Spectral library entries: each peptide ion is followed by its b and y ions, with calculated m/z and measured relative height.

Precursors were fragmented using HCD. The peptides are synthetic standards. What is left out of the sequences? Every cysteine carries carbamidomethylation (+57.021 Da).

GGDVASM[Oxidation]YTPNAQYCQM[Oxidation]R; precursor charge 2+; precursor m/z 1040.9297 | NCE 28
[175.1190,4] "y1"
[230.0771,4] "b3"
[322.1544,3] "y2"
[329.1456,5] "b4"
[400.1827,7] "b5"
[450.2129,4] "y3"
[487.2147,3] "b6"
[592.2528,4] "y9++"
[610.2436,10] "y4"
[634.2501,7] "b7"
[642.7766,2] "y10++"
[773.3069,14] "y5"
[797.3134,7] "b8"
[841.3420,4] "y13++"
[876.8605,2] "y14++"
[898.3611,12] "b9"
[901.3655,11] "y6"
[972.4026,6] "y7"
[1086.4456,4] "y8"
[1180.4939,2] "b12"
[1183.4983,100] "y9"
[1284.5460,30] "y10"
[1447.6093,16] "y11"
[1594.6447,5] "y12"
[1681.6768,6] "y13"
[1752.7139,1] "y14"

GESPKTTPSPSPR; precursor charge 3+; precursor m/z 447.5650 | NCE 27
[175.1190,2] "y1"
[187.0713,27] "b2"
[228.6319,23] "y4++"
[272.1717,6] "y2"
[274.1034,6] "b3"
[320.6743,20] "y6++"
[351.1768,1] "b7++"
[359.2037,9] "y3"
[399.7032,2] "b8++"
[443.2193,2] "b9++"
[456.2565,100] "y4"
[485.7694,6] "y9++"
[534.2958,11] "y10++"
[543.2885,16] "y5"
[577.8118,31] "y11++"
[600.2988,3] "b6"
[640.3413,18] "y6"
[701.3464,33] "b7"
[741.3890,3] "y7"
[842.4366,6] "y8"
[885.4312,3] "b9"

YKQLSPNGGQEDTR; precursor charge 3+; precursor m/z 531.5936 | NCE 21
[175.1190,1] "y1"
[276.1666,26] "y2"
[292.1656,9] "b2"
[310.6738,4] "b5++"
[324.6510,6] "y5++"
[353.1617,6] "y6++"
[359.2001,4] "b6++"
[381.6725,9] "y7++"
[391.1936,9] "y3"
[416.2216,10] "b7++"
[420.2242,6] "b3"
[438.6939,1] "y8++"
[444.7323,6] "b8++"
[473.2431,7] "b9++"
[487.2203,100] "y9++"
[520.2361,49] "y4"
[530.7363,88] "y10++"
[533.3082,36] "b4"
[537.2723,7] "b10++"
[587.2784,3] "y11++"
[601.7936,4] "b11++"
[620.3402,44] "b5"
[648.2947,14] "y5"
[651.3077,13] "y12++"
[659.3071,9] "b12++"
[705.3162,10] "y6"
[715.3552,7] "y13++"
[762.3376,20] "y7"
[831.4359,7] "b7"
[876.3806,7] "y8"
[888.4574,4] "b8"
[945.4789,3] "b9"
[973.4333,5] "y9"

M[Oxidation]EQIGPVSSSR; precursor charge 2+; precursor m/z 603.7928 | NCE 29
[175.1190,5] "y1"
[262.1510,2] "y2"
[277.0853,21] "b2"
[316.6718,2] "y6++"
[345.1825,3] "y7++"
[349.1830,4] "y3"
[405.1439,43] "b3"
[436.2150,13] "y4"
[465.7538,1] "y9++"
[518.2279,12] "b4"
[575.2494,3] "b5"
[632.3362,28] "y6"
[689.3577,100] "y7"
[802.4418,41] "y8"
[930.5003,24] "y9"
[1059.5430,4] "y10"

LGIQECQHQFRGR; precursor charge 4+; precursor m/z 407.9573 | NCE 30
[130.0854,11] "y3+++"
[171.1128,15] "b2"
[175.1190,8] "y1"
[232.1404,4] "y2"
[268.1586,3] "y4++"
[332.1879,9] "y5++"
[363.5104,3] "y8+++"
[400.7173,23] "y6++"
[406.5246,1] "y9+++"
[449.2108,5] "y10+++"
[464.7466,11] "y7++"
[486.9055,2] "y11+++"
[505.9126,3] "y12+++"
[535.3099,1] "y4"
[544.7620,43] "y8++"
[609.2833,69] "y9++"
[663.3685,1] "y5"
[673.3126,100] "y10++"

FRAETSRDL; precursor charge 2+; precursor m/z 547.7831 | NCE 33
[132.1019,10] "y1"
[247.1288,15] "y2"
[304.1768,23] "b2"
[375.2139,4] "b3"
[403.2299,4] "y3"
[424.7223,42] "b7++"
[474.2489,12] "y8++"
[482.2358,86] "b8++"
[490.2620,8] "y4"
[504.2565,27] "b4"
[591.3097,33] "y5"
[605.3042,14] "b5"
[692.3362,14] "b6"
[720.3522,20] "y6"
[791.3893,100] "y7"

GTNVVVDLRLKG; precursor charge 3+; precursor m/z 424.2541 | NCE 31
[159.0764,32] "b2"
[159.1128,13] "y3++"
[204.1343,7] "y2"
[273.1194,14] "b3"
[293.7054,83] "y5++"
[317.2183,3] "y3"
[351.2189,14] "y6++"
[372.1878,6] "b4"
[400.7531,81] "y7++"
[450.2873,73] "y8++"
[471.2562,3] "b5"
[473.3195,9] "y4"
[499.8215,16] "y9++"
[556.8430,9] "y10++"
[586.4035,64] "y5"
[701.4304,100] "y6"
[800.4988,86] "y7"
[899.5673,60] "y8"

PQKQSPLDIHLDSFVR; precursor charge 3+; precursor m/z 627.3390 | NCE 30
[175.1190,19] "y1"
[226.1186,81] "b2"
[354.2136,16] "b3"
[437.2325,69] "y7++"
[447.7376,22] "b8++"
[482.2722,16] "b4"
[493.7745,88] "y8++"
[504.2797,6] "b9++"
[508.2878,44] "y4"
[551.2880,12] "y9++"
[569.3042,3] "b5"
[572.8091,31] "b10++"
[623.3148,59] "y5"
[629.3511,12] "b11++"
[656.3564,47] "y11++"
[686.8646,9] "b12++"
[699.8724,53] "y12++"
[736.3988,100] "y6"
[763.9017,19] "y13++"
[827.9492,91] "y14++"
[873.4577,53] "y7"
[894.4680,28] "b8"
[986.5418,12] "y8"
[1007.5520,16] "b9"
[1101.5687,9] "y9"
[1311.7056,12] "y11"
[1398.7375,6] "y12"

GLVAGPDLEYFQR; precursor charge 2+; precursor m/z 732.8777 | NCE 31
[171.1128,35] "b2"
[175.1190,7] "y1"
[270.1812,53] "b3"
[303.1775,6] "y2"
[341.2183,6] "b4"
[398.2398,4] "b5"
[450.2459,10] "y3"
[534.2615,35] "y8++"
[562.7722,11] "y9++"
[598.2908,3] "y10++"
[613.3093,29] "y4"
[647.8250,1] "y11++"
[742.3519,31] "y5"
[855.4359,35] "y6"
[970.4629,15] "y7"
[1067.5156,69] "y8"
[1124.5371,100] "y9"
[1195.5742,70] "y10"
[1294.6426,7] "y11"

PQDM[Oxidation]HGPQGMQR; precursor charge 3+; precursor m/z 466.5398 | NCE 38
[175.1190,27] "y1"
[226.1186,23] "b2"
[303.1775,12] "y2"
[313.1236,4] "b5++"
[341.1456,21] "b3"
[341.6343,8] "b6++"
[358.6790,13] "y6++"
[434.2180,4] "y3"
[455.7192,25] "y8++"
[488.1810,3] "b4"
[491.2395,55] "y4"
[619.2980,37] "y5"
[716.3508,61] "y6"
[773.3723,100] "y7"
[910.4312,17] "y8"

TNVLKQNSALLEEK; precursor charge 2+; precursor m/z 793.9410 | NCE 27
[147.1128,17] "y1"
[216.0979,67] "b2"
[276.1554,32] "y2"
[315.1663,100] "b3"
[405.1980,24] "y3"
[428.2504,26] "b4"
[478.7616,5] "b9++"
[518.2820,25] "y4"
[535.3036,6] "b10++"
[556.3453,5] "b5"
[580.3195,21] "y10++"
[631.3661,12] "y5"
[636.8615,28] "y11++"
[656.3670,5] "b12++"
[684.4039,15] "b6"
[686.3958,25] "y12++"
[702.4033,9] "y6"
[743.4172,8] "y13++"
[789.4352,12] "y7"
[798.4468,7] "b7"
[885.4789,6] "b8"
[903.4782,37] "y8"
[956.5160,9] "b9"
[1031.5367,66] "y9"
[1069.6000,17] "b10"
[1159.6317,58] "y10"
[1182.6841,10] "b11"
[1272.7158,30] "y11"
[1311.7267,13] "b12"
[1371.7842,6] "y12"
[1440.7693,5] "b13"

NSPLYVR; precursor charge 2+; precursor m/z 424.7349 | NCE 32
[175.1190,19] "y1"
[202.0822,14] "b2"
[274.1874,9] "y2"
[299.1350,1] "b3"
[324.1974,37] "y5++"
[367.7134,1] "y6++"
[437.2507,63] "y3"
[550.3348,63] "y4"
[647.3875,100] "y5"
[734.4196,4] "y6"

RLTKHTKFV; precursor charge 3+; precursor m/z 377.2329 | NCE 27
[118.0863,51] "y1"
[265.1547,26] "y2"
[270.1924,11] "b2"
[316.1818,68] "y5++"
[318.7007,10] "b5++"
[369.2245,20] "b6++"
[393.2496,14] "y3"
[433.2720,67] "b7++"
[494.2973,27] "y4"
[499.3351,100] "b4"
[506.8062,99] "b8++"
[631.3562,25] "y5"
[636.3940,11] "b5"
[737.4417,10] "b6"